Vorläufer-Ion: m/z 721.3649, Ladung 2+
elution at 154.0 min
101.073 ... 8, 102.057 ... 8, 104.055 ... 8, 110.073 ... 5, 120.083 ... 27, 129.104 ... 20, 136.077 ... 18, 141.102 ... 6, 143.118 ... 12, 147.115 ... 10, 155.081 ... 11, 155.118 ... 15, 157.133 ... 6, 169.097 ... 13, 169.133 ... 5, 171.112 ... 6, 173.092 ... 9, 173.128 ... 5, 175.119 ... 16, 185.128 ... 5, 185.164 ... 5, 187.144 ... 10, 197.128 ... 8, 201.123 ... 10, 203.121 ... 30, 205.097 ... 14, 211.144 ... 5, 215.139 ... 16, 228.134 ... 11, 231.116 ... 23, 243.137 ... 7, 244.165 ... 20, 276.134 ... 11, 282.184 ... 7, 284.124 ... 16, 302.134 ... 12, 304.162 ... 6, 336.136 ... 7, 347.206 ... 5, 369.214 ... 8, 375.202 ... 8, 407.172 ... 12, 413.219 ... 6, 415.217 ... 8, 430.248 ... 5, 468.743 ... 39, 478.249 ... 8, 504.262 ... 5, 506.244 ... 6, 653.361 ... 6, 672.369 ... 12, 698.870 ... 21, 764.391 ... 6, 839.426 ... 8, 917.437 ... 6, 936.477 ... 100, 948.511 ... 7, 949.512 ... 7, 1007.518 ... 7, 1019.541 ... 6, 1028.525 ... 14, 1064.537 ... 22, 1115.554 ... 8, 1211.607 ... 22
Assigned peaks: 175.119 is y1, 653.361 is y5, 839.426 is y7, 936.477 is y8, 468.743 is y8^2+, 1007.518 is y9, 504.262 is y9^2+, 1064.537 is y10, 1211.607 is y11, 231.116 is b2, 506.244 is b5, 764.391 is y6-H2O, 203.121 is a2, 478.249 is a5, 141.102 is internal AP-CO, 155.081 is internal PG, 169.097 is internal AP, 187.144 is internal TL-CO, 197.128 is internal TL-H2O, 205.097 is internal FG, 215.139 is internal TL, 276.134 is internal FGA, 284.124 is internal PGE, 336.136 is internal MFG, 407.172 is internal MFGA, 104.055 is M immonium, 120.083 is F immonium, 136.077 is Y immonium
Shortlist:
1) VMFGAPGETYTLR [probable]
Modified residues: none; Precursor error: +5.6 ppm; Bonds covered: 7 of 12; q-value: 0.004; Measured neutral mass: 1440.715 Da; Termini: one end was not made by the enzyme

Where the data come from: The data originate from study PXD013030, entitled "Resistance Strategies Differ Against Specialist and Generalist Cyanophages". Sample details: organism: Synechococcus; treatment: cyanophage infection. The protease here was trypsin. How were the spectra acquired? On Q Exactive, using HCD.